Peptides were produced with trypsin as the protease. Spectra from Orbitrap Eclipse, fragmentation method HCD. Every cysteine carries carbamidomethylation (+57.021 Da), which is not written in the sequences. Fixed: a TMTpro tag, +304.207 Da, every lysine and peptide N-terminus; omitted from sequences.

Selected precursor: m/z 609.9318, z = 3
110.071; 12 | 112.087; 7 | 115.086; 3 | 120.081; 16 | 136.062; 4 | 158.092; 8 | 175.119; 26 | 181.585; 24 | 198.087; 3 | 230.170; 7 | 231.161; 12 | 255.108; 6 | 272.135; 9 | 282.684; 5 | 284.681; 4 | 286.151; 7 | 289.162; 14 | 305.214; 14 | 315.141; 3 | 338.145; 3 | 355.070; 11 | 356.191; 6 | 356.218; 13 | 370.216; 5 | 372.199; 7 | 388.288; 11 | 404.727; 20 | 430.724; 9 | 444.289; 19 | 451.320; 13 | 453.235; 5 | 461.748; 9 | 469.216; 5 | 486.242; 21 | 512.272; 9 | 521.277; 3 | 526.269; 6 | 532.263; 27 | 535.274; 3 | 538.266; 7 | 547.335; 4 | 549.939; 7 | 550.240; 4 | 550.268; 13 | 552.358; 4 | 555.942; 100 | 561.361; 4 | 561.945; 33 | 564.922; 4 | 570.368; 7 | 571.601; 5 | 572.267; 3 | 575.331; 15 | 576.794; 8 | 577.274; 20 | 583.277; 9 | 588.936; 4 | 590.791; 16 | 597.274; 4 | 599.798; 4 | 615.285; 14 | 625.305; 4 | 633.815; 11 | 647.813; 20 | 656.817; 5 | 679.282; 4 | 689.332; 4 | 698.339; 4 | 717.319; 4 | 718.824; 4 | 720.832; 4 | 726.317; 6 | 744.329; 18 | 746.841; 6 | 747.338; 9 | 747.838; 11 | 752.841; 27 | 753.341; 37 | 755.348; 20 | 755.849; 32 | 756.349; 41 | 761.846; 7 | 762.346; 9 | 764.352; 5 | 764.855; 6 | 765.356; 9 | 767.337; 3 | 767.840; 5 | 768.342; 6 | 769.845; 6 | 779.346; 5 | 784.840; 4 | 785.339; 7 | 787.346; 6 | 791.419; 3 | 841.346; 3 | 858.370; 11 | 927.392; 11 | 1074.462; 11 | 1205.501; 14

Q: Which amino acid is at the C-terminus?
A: The residue is arginine (R).

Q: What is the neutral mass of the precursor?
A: 1826.774 Da; that is (m/z − 1.00728) times 3.

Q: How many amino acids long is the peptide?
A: Residue count: 11.

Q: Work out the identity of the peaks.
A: Imm-R-NH3 (112.087) | Imm-F (120.081) | y(1)-NH3 (158.092) | y(1) (175.119) | b(1)(2+) (231.161) | y(2)-NH3 (272.135) | y(2) (289.162) | whole tag (305.214) | b(3)(2+) (370.216) | y(3)-CH4SO (372.199) | b(4)-H3PO4(2+) (404.727) | b(5)-H3PO4(2+) (461.748) | y(4)-CH4SO (486.242) | b(6)-H3PO4(2+) (526.269) | y(4) (550.240) | b(2)-NH3 (575.331) | parent-H3PO4(3+) (577.274) | b(7)-H3PO4(2+) (590.791) | y(5)-CH4SO (615.285) | b(8)-H3PO4(2+) (647.813) | y(5) (679.282) | y(6)-CH4SO (744.329) | y(7)-CH4SO (858.370)

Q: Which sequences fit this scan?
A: RMFS[Phospho]NEENM[Oxidation]NR
Estimated probability: 99%

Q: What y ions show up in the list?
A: y1, y2, y4 and y5.

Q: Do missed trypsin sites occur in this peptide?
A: Missed cleavage count: 1; located after R1.

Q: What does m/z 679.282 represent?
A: Peak at m/z 679.282, assigned y(5): the last 5 residues (ENMNR), charge 1+.

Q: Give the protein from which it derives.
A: WD repeat-containing protein, putative (PF3D7_1228800, Q8I5D0), residues 1774 to 1784.